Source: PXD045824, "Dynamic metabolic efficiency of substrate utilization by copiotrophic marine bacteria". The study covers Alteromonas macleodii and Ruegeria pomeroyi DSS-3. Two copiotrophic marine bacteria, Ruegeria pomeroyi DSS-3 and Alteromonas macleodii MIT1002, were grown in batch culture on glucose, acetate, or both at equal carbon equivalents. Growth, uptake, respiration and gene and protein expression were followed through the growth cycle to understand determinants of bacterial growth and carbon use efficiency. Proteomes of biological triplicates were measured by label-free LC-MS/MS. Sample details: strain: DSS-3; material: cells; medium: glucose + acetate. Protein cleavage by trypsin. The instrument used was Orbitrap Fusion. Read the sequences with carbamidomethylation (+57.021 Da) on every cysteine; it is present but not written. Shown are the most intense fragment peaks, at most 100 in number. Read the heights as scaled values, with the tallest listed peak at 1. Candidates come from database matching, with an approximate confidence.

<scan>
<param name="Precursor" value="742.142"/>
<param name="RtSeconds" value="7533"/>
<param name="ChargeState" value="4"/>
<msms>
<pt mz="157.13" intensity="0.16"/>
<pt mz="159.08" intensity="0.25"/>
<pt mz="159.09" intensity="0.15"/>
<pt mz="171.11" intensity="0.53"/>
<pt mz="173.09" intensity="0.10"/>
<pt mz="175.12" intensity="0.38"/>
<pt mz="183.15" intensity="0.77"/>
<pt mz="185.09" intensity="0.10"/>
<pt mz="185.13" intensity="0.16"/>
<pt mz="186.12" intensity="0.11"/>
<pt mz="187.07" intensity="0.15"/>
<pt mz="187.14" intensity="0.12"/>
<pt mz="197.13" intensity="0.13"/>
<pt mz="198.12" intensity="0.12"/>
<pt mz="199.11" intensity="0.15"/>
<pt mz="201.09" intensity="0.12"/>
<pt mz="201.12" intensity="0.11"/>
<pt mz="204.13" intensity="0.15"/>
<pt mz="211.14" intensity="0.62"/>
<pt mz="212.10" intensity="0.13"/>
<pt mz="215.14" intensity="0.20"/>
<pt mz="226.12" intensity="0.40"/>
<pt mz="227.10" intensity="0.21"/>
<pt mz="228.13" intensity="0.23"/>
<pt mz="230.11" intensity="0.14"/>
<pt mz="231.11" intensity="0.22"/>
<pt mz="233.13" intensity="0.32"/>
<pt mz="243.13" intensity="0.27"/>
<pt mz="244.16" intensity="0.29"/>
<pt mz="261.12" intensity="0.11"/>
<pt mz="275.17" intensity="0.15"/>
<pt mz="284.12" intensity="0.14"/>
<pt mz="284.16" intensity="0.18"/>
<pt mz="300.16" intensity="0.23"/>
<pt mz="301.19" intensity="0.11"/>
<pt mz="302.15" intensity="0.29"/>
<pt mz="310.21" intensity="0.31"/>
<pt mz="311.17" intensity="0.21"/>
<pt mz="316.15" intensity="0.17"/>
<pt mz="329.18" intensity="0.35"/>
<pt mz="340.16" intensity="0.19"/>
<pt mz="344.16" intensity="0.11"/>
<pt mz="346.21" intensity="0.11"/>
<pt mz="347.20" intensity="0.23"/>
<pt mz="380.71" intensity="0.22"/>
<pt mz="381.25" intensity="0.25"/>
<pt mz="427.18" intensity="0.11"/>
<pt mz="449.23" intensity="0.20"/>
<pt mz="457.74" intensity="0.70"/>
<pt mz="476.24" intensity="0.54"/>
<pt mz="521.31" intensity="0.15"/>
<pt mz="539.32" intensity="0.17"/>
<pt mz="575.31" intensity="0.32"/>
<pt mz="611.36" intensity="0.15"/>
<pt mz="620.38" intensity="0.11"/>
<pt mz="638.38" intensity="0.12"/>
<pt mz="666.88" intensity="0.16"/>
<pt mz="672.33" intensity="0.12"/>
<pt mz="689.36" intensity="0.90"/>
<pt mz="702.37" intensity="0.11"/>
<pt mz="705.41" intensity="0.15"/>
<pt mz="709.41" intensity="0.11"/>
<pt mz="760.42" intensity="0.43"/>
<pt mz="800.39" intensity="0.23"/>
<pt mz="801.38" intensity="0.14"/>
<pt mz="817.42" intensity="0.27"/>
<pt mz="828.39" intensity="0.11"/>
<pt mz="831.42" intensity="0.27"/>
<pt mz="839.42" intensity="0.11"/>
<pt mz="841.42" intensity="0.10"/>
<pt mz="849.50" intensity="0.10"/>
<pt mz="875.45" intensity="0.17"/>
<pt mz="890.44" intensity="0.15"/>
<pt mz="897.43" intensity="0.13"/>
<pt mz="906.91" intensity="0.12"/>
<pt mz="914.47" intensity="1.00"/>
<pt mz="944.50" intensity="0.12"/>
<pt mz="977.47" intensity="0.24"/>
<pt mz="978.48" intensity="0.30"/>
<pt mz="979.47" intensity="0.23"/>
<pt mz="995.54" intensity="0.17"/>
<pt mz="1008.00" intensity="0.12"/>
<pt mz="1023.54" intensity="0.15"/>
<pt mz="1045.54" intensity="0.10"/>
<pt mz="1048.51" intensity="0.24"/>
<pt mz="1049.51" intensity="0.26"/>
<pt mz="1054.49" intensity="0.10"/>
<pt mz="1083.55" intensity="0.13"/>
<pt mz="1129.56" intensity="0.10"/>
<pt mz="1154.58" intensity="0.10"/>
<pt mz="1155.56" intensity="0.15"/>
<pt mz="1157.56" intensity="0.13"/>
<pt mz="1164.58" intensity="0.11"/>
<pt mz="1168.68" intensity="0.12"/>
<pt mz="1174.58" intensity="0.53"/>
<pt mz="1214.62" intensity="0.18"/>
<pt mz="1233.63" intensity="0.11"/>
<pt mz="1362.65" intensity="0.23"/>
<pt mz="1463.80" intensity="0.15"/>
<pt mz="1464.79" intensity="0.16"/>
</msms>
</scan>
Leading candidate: VAGTPIVALESTIITHGMPYPQNVETAR (firm)
Modified residues: none | Formula: C131H213N35O41S | Calculated mass: 2964.5379 Da | Explained intensity: 41% | From protein: Pseudouridine-5'-phosphate glycosidase (psuG, Q5LRR4) | Residues: 15-42 | Protein's organism: Ruegeria pomeroyi | Order not shown by the fragments: V1-A2, P5-I6, A8-E10, S11-H16, G17-M18, P19-Y20, T26-A27
Fragment matches:
m/z 175.12: y1+
m/z 347.20: y3+
m/z 476.24: y4+
m/z 575.31: y5+
m/z 689.36: y6+
m/z 817.42: y7+
m/z 914.47: y8+
m/z 457.74: y8++
m/z 1174.58: y10+
m/z 1362.65: y12+
m/z 1008.00: y18++
m/z 1164.58: y21++
m/z 171.11: b2+
m/z 228.13: b3+
m/z 329.18: b4+
m/z 539.32: b6+
m/z 638.38: b7+
m/z 230.11: y4-NH3++
m/z 800.39: y7-NH3+
m/z 449.23: y8-NH3++
m/z 1157.56: y10-NH3+
m/z 311.17: b4-H2O+
m/z 521.31: b6-H2O+
m/z 620.38: b7-H2O+
m/z 301.19: a4+
m/z 310.21: int PIV
m/z 340.16: int PQN
m/z 381.25: int PIVA
m/z 427.18: int THGM